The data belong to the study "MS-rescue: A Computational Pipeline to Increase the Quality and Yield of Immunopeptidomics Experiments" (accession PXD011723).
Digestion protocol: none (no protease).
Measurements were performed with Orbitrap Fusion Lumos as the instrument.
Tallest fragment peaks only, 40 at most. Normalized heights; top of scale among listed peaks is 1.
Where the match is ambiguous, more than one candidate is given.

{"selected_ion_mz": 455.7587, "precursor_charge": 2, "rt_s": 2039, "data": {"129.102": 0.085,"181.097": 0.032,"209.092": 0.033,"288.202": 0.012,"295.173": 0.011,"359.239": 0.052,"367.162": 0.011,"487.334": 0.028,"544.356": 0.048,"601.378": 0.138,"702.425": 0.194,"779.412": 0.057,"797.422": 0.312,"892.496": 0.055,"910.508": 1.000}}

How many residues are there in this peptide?
9 residues in total.

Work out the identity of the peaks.
mz,ion
288.202,y2+
359.239,y3+
487.334,y4+
544.356,y5+
601.378,y6+
702.425,y7+
209.092,b2+
367.162,b4+
779.412,b8+
181.097,a2+
910.508,precursor+

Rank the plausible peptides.
1. (pyro)-QPTGGKARL (confident, 99%)

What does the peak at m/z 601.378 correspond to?
m/z 601.378 represents y6+, namely the last 6 residues (GGKARL), charge 1+.